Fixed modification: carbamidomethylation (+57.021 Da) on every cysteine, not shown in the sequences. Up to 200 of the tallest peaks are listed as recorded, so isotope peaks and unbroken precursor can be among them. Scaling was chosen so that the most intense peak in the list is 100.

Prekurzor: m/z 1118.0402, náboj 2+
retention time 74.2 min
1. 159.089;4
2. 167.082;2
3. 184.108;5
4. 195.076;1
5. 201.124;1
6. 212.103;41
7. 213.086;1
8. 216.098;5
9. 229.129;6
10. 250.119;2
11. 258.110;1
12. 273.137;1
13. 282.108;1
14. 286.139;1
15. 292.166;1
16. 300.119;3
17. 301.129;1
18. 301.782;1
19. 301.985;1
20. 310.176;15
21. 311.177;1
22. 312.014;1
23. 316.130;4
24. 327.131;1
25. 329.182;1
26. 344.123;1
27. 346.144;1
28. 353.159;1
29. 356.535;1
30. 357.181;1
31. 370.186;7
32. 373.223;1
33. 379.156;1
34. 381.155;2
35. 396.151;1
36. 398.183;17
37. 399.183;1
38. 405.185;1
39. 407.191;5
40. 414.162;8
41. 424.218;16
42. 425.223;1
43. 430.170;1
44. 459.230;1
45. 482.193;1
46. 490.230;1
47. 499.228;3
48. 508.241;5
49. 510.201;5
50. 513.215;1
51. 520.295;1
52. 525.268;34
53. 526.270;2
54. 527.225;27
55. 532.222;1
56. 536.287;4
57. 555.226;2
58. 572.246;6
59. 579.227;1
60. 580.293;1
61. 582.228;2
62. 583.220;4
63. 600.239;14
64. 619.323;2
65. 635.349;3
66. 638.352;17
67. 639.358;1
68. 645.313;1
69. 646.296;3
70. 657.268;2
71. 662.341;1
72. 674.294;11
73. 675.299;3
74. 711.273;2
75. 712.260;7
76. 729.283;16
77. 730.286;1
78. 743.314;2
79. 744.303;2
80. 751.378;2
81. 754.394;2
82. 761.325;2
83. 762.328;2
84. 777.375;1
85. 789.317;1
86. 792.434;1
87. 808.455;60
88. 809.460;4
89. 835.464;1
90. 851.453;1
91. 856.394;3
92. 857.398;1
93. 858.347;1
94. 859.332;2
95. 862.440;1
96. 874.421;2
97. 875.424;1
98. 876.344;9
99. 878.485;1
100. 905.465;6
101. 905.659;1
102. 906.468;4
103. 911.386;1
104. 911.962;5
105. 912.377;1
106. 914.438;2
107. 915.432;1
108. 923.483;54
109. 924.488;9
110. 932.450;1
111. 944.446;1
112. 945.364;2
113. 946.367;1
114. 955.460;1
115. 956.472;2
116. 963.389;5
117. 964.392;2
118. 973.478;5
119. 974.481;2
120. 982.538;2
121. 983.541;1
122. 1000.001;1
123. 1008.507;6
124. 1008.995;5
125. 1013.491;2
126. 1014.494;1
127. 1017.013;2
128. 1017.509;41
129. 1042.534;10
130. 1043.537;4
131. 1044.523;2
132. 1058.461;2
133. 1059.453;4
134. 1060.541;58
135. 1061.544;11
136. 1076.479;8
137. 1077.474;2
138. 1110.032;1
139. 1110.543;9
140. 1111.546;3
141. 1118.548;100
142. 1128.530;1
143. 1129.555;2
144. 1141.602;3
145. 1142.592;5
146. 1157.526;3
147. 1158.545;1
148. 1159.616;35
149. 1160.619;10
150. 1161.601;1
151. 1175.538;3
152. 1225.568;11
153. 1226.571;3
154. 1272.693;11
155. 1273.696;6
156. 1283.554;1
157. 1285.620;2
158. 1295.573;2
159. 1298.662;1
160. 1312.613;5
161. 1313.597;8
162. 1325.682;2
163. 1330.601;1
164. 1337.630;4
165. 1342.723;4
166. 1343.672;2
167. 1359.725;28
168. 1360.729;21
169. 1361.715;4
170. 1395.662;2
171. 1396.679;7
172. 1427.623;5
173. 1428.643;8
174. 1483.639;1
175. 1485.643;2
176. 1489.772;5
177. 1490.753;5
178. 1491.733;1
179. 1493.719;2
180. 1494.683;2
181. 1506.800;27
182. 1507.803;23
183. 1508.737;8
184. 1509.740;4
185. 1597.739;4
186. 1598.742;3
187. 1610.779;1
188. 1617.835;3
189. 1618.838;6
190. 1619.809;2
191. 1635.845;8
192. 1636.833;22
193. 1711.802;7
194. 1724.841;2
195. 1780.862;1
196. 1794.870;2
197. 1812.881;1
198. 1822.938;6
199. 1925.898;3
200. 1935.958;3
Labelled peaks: 159.089 is imm(W), 184.108 is internal PN-CO, 201.124 is internal SI, 212.103 is internal PN, 213.086 is internal DP, 216.098 is internal TN, 273.137 is internal NW-CO, 282.108 is b3-H2O, 286.139 is internal N[+0.9840]GI, 292.166 is y2-H2O, 300.119 is b3, 301.129 is internal NW, 310.176 is y2, 311.177 is y2 isotope, 316.130 is internal WE, 327.131 is internal DPN, 329.182 is internal ITN, 396.151 is b4-H2O, 398.183 is internal PNW, 399.183 is internal PNW isotope, 407.191 is y3-NH3, 414.162 is b4, 424.218 is y3, 425.223 is y3 isotope, 430.170 is internal NWE, 508.241 is y4-NH3, 525.268 is y4, 526.270 is y4 isotope, 527.225 is internal PNWE, 572.246 is a5, 582.228 is b5-H2O, 583.220 is b5-NH3, 600.239 is b5, 638.352 is y5, 639.358 is y5 isotope, 674.294 is internal PNWEF, 675.299 is internal PNWEF isotope, 711.273 is b6-H2O, 712.260 is b6-NH3, 729.283 is b6, 730.286 is b6 isotope, 761.325 is internal PNWEFS, 762.328 is internal PNWEFS isotope, 808.455 is y7, 809.460 is y7 isotope, 858.347 is b7-H2O, 859.332 is b7-NH3, 876.344 is b7, 905.465 is y8-H2O, 906.468 is y8-H2O isotope, 923.483 is y8, 924.488 is y8 isotope, 945.364 is b8-H2O, 946.367 is b8-H2O isotope, 963.389 is b8, 964.392 is b8 isotope, 1008.507 is y17-NH3++, 1017.013 is y17++, 1042.534 is y9-H2O, 1043.537 is y9-H2O isotope, 1058.461 is b9-H2O, 1059.453 is b9-NH3, 1060.541 is y9, 1061.544 is y9 isotope, 1076.479 is b9, 1077.474 is b9 isotope, 1141.602 is y10-H2O, 1142.592 is y10-NH3, 1157.526 is b10-H2O, 1159.616 is y10, 1160.619 is y10 isotope, 1175.538 is b10, 1272.693 is y11, 1273.696 is y11 isotope, 1295.573 is b11-NH3, 1359.725 is y12, 1360.729 is y12 isotope, 1427.623 is b12, 1489.772 is y13-NH3, 1506.800 is y13, 1507.803 is y13 isotope, 1597.739 is b14, 1598.742 is b14 isotope, 1617.835 is y14-H2O, 1635.845 is y14, 1925.898 is b17, 1935.958 is y16
Candidates, best first:
  SDPNWEFSIVHN[+0.9840]GIITNYK (confidence 99%)
PTMs: deamidation on N12
Molecular formula: C102H147N25O32
Calculated mass: 2234.0644 Da
Error: +0.6 ppm
Backbone bonds with an ion: 15 of 18
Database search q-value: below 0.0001
From protein: glutamine--fructose-6-phosphate transaminase (isomerizing) (SMACR_00314, A0A8S9A5X9)
Protein positions: 104-122
Residues the ladder does not order: S1-D2, G13-I14, Y18-K19

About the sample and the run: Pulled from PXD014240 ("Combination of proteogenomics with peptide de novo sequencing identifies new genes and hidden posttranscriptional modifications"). The sample derives from Sordaria macrospora. Mycelium ground in liquid nitrogen, buffer extraction, ethanol precipitation, trypsin or GluC digestion; fractionated peptides on Ultimate 3000 nanoLC with Q Exactive HF, or unfractionated on Orbitrap Fusion Lumos for label-free quantification and PRM; PEAKS searches. Conditions of this sample: strain: R19027 (wild type); genotype: wild type; genome: PRJNA391581; material: mycelium; time: 7 days; medium: BMM liquid medium; method: trypsin digestion, pH 8. Digestion enzyme: trypsin.